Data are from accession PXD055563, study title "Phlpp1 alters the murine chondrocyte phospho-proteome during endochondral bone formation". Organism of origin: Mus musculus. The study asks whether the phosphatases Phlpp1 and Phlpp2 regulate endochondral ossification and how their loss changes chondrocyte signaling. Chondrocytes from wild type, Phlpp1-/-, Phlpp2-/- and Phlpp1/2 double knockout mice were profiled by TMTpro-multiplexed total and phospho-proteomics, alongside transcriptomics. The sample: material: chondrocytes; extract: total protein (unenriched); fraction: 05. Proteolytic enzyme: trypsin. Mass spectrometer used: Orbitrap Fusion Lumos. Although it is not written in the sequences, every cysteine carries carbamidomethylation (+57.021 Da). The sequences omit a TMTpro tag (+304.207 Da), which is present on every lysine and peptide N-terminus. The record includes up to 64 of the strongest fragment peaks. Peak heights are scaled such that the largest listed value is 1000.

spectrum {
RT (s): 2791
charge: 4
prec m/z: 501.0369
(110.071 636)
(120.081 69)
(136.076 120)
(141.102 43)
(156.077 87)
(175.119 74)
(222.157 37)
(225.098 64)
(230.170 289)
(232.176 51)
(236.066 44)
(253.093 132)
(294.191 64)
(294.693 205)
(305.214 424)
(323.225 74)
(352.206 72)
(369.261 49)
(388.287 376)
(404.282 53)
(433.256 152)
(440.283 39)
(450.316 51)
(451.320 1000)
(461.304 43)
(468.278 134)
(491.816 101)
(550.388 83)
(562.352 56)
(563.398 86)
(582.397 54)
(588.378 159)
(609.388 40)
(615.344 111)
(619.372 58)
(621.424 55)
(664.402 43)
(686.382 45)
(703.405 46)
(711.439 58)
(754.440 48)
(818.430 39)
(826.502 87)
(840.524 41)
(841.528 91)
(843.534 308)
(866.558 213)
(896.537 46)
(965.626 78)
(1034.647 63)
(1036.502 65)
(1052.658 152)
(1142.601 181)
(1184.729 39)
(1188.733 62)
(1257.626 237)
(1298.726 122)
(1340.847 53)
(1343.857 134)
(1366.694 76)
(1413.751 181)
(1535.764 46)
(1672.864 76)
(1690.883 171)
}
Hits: {"KEVSMDDHK": 0.99}
PTMs: only the fixed ones; Molecular formula: C68[13C]21H148N16[15N]6O26S; Calculated monoisotopic mass: 2000.1182 Da; Precursor mass error: +0.1 ppm; Cleavages seen: 8 of 8; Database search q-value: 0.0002; Source protein: Sodium/potassium-transporting ATPase subunit alpha-1 (Atp1a1, Q8VDN2); Protein positions: 37-45
Peak identities: 451.320 y1 | 588.378 y2 | 294.693 y2++ | 703.405 y3 | 352.206 y3++ | 818.430 y4 | 1036.502 y6 | 369.261 b1++ | 866.558 b2 | 965.626 b3 | 1052.658 b4 | 1298.726 b6 | 1413.751 b7 | 686.382 y3-NH3 | 1034.647 b4-H2O | 110.071 H immonium | 305.214 intact tag